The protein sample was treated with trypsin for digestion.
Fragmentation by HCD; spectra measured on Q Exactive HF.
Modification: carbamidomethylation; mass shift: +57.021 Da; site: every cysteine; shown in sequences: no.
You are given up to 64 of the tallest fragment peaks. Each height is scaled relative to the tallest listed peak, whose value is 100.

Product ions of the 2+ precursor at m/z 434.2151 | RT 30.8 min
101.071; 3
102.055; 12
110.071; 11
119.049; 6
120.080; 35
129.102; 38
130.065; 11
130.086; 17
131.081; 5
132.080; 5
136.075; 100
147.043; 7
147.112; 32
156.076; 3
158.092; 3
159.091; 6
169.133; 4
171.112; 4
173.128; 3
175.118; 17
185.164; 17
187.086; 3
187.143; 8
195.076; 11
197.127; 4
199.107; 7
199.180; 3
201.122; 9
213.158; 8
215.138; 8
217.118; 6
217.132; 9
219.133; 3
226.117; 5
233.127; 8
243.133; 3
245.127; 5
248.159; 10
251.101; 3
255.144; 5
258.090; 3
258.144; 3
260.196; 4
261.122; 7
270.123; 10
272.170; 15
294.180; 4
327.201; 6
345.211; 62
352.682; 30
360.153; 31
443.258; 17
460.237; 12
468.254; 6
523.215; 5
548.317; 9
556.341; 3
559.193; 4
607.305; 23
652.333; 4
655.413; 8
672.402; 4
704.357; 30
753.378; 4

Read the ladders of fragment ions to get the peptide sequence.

Given a precursor m/z of 434.2151 and a charge of 2+, the neutral mass equals 866.416 Da.

y series (read from the C-terminus; start 19.018, water plus a proton):
y1 147.112: +128.094 = K
y2 248.159: +101.047 = T
y3 345.211: +97.052 = P
y4 460.237: +115.026 = D
y5 607.305: +147.068 = F
y6 704.357: +97.052 = P
Interval from the last y ion to the full peptide (MH+): 163.07 = Y

b series, reading in from the N-terminus, initial value a proton (1.007):
b2 261.122: +260.115 = tentatively L/I + M(+15.99), or P + Y, order unknown
b4 523.215: +262.093 = tentatively D + F, or M + M, order unknown
From the end of the b ladder to the whole peptide (MH+, less water): 326.20 = a gap, left open

Spectrum assigned to YPFDPTK (calc. 866.417 Da).

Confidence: 99%
Assignments: F immonium at 120.080, y(1)-H2O at 129.102, y(1)-NH3 at 130.086, Y immonium at 136.075, y(1) at 147.112, int PT-CO at 171.112, int PT at 199.107, int PF-CO at 217.132, a(2) at 233.127, int PF at 245.127, y(2) at 248.159, b(2) at 261.122, y(3)-H2O at 327.201, y(3) at 345.211, y(6) 2+ at 352.682, int PFD at 360.153, y(4) at 460.237, b(4) at 523.215, y(5) at 607.305, y(6) at 704.357